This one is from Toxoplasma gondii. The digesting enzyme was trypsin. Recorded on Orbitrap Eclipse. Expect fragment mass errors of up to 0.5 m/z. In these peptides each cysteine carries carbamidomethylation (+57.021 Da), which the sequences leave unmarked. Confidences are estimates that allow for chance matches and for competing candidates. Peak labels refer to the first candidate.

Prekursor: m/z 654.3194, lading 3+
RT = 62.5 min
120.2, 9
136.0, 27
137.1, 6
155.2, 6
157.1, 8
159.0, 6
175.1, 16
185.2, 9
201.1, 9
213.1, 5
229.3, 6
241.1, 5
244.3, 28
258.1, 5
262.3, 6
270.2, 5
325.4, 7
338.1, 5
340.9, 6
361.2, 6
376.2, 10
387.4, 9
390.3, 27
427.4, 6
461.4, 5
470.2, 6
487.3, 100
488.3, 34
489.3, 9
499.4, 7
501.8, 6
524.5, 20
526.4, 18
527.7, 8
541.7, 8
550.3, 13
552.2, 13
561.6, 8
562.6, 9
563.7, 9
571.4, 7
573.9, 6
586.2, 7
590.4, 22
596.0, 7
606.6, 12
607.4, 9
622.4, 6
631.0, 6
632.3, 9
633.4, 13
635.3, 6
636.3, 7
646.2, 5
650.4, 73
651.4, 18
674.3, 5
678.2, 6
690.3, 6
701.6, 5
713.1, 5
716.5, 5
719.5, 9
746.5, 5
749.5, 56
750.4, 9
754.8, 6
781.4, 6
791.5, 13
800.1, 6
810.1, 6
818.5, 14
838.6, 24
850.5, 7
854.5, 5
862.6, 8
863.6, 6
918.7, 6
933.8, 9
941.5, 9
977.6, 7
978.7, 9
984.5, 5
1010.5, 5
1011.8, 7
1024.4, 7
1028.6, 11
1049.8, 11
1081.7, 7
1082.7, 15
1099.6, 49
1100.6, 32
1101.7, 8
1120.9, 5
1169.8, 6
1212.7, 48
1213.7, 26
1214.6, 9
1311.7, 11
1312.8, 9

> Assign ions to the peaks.
175.1 y1
262.3 y2
390.3 y4
487.3 y5
650.4 y6
749.5 y7
862.6 y8
933.8 y9
229.3 b2
552.2 b5
941.5 b8
1028.6 b9
1099.6 b10
550.3 b10++
1212.7 b11
606.6 b11++
1311.7 b12
850.5 b16++
157.1 y1-H2O
633.4 y6-NH3
1010.5 b9-H2O
201.1 a2
244.3 y5++ or y2-H2O
632.3 y6-H2O or b6-NH3
136.0 imm Y
488.3 y5 13C
651.4 y6 13C
750.4 y7 13C
1100.6 b10 13C
1213.7 b11 13C

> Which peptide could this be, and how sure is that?
1) DLEGHPEYSALVYPGASR	99%

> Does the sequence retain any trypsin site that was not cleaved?
It has none.